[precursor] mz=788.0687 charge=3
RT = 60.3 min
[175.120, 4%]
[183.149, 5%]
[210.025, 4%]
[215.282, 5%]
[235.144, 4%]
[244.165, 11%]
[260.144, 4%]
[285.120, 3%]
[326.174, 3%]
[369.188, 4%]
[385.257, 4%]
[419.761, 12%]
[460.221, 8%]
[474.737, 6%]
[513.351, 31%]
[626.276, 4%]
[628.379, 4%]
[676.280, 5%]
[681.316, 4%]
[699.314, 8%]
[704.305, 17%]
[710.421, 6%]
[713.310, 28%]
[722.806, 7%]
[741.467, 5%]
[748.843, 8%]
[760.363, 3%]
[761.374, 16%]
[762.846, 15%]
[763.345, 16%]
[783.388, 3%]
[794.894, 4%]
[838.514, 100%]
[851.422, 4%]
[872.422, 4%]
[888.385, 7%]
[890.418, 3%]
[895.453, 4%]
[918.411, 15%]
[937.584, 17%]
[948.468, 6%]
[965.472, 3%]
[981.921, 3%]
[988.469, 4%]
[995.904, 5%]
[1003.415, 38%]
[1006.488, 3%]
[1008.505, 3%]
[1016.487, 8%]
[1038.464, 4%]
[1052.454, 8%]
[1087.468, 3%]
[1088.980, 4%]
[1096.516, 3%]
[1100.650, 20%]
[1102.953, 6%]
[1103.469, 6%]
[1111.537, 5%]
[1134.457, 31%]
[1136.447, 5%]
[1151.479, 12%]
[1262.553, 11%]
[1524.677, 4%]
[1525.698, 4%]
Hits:
- FREYYEDMKYVPLDLRPK, probability 0.99
Elemental formula: C110H164N26O30S
Calculated mass: 2361.1827 Da
Share of listed intensity explained: 61%
Bonds covered: 10 of 17
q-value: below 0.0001
Protein: Ribosomal protein L35, isoform CRA_b (Esi_0026_0025, D8LJI2)
Organism: Ectocarpus siliculosus
Observed mass: 2361.184 Da
Ion assignments:
ion	m/z
y2	244.165
int(MK)	260.144
int(PLD)	326.174
y7++	419.761
y4	513.351
y5	628.379
b10-H2O++	704.305
b10++	713.310
y6	741.467
b11++	762.846
b11++ iso1	763.345
y7	838.514
b6	888.385
y8	937.584
b7	1003.415
y9	1100.650
b8	1134.457
b9	1262.553
b11	1524.677

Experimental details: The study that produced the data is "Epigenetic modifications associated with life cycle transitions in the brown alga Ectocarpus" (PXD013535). The biological source of the sample is Ectocarpus siliculosus. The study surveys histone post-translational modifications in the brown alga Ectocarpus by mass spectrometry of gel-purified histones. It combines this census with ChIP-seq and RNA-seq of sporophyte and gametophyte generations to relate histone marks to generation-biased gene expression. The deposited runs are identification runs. Conditions of this sample: strain: Ec32; material: histones from isolated nuclei; extract: acid-extracted histones, SDS-PAGE gel band, protease digest. The protease used was trypsin. Spectra were acquired by HCD fragmentation; the instrument was Q Exactive HF-X.